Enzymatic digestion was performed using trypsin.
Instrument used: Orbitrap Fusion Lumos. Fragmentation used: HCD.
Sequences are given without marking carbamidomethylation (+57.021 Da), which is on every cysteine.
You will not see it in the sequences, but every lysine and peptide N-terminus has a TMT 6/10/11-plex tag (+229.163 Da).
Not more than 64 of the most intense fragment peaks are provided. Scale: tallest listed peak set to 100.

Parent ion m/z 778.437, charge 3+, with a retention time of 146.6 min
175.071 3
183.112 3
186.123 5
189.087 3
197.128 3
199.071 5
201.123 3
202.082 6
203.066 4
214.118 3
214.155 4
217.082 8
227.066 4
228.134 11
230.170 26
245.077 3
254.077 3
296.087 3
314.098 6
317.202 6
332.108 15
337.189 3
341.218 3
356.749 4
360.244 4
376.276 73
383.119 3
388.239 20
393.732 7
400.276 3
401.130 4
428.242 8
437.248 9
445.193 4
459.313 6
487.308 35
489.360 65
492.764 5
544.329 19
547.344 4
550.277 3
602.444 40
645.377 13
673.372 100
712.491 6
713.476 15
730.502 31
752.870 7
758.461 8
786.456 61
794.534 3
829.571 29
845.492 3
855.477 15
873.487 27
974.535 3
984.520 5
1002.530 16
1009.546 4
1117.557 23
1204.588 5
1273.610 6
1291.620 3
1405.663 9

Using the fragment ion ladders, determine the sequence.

The precursor ion (m/z 778.437, charge 3+) has a neutral mass of 2332.289 Da.

y ions: C-terminus first, starting mass water plus a proton (19.018):
y1 376.276: +357.258 = K(+229.16)
y2 489.360: +113.084 = L/I
y3 602.444: +113.084 = L/I
y4 730.502: +128.058 = Q
y5 829.571: +99.069 = V
The last y ion falls 1503.73 short of MH+, which corresponds to an open gap

The b series goes from the N-terminus, and its starting value is a proton (1.007):
b1 317.202: +316.195 = S with the terminal +229.16
b2 388.239: +71.037 = A
b3 487.308: +99.069 = V
b4 544.329: +57.021 = G
b5 673.372: +129.043 = E
b6 786.456: +113.084 = L/I
b7 873.487: +87.031 = S
b8 1002.530: +129.043 = E
b9 1117.557: +115.027 = D
b10 1204.588: +87.031 = S
b11 1291.620: +87.032 = S
b12 1405.663: +114.043 = N

From b 1405.663, y 829.571 and the neutral mass: 99.07 = V

The match is the peptide SAVGELSEDSSNVVQLIK. Its calculated mass is 2332.289 Da. The mass differences alone cannot distinguish L from I.

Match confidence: very strong, 99%
Fragment ions: int. SS 175.071 | int. LS-H2O 183.112 | int. NV-CO 186.123 | int. SE-CO 189.087 | int. SE-H2O 199.071 | int. LS 201.123 | int. SN 202.082 | int. DS 203.066 | int. NV 214.118 | int. SE 217.082 | int. ED-H2O 227.066 | int. VQ 228.134 | intact tag 230.170 | int. ED 245.077 | int. SED-H2O 314.098 | b1 317.202 | int. SED 332.108 | int. VQL 341.218 | a2 360.244 | y1 376.276 | b2 388.239 | int. LSED 445.193 | a3 459.313 | b3 487.308 | y2 489.360 | b4 544.329 | y3 602.444 | a5 645.377 | b5 673.372 | y4-H2O 712.491 | y4-NH3 713.476 | y4 730.502 | a6 758.461 | b6 786.456 | y5 829.571 | a7 845.492 | b7-H2O 855.477 | b7 873.487 | a8 974.535 | b8-H2O 984.520 | b8 1002.530 | b9 1117.557 | b10 1204.588 | b11-H2O 1273.610 | b11 1291.620 | b12 1405.663